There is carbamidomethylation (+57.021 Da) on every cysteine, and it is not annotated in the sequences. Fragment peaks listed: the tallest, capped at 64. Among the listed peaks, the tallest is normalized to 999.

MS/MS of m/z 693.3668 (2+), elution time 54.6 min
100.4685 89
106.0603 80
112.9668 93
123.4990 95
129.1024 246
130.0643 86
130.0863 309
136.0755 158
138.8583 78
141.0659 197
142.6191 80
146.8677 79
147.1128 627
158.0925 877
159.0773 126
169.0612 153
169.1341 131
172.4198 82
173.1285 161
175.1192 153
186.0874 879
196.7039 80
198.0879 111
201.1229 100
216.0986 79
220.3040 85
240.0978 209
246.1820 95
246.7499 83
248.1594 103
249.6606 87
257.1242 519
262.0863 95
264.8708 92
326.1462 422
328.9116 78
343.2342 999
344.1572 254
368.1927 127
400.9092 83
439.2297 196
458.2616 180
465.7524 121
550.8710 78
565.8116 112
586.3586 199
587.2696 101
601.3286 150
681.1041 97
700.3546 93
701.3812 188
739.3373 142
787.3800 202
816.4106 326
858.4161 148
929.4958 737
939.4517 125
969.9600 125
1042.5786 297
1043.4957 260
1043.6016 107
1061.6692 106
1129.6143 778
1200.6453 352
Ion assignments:
m/z 129.10: y1-H2O
m/z 130.09: y1-NH3
m/z 141.07: AS-H2O internal
m/z 147.11: y1
m/z 158.09: a2
m/z 159.08: AS internal
m/z 169.06: b2-NH3
m/z 173.13: SL-CO internal
m/z 186.09: b2
m/z 201.12: SL internal
m/z 240.10: b3-NH3
m/z 246.18: y2
m/z 257.12: b3
m/z 326.15: b4-H2O
m/z 343.23: y3
m/z 344.16: b4
m/z 439.23: b5-H2O
m/z 458.26: y4
m/z 586.36: y5
m/z 701.38: y6
m/z 816.41: y7
m/z 929.50: y8
m/z 1042.58: y9
m/z 1043.50: b10
m/z 1129.61: y10
m/z 1200.65: y11
Possible identities:
1. NAASLLDDKDPVK (99%)
Modifications: none | Chemical formula: C59H100N16O22 | Intensity explained: 71% | Cleavages seen: 11 of 12 | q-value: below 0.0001

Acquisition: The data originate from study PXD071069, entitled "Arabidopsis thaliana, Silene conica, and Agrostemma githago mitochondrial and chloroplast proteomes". Sample conditions: organism: Arabidopsis thaliana; strain: Col-0; material: purified chloroplasts from rosette leaves; time: about 9 weeks after sowing; medium: potting mix, short day (10 h light); extract: PreOmics iST lysis, S-trap tryptic digest. The digesting enzyme was trypsin. Data were collected with HCD fragmentation on Q Exactive HF.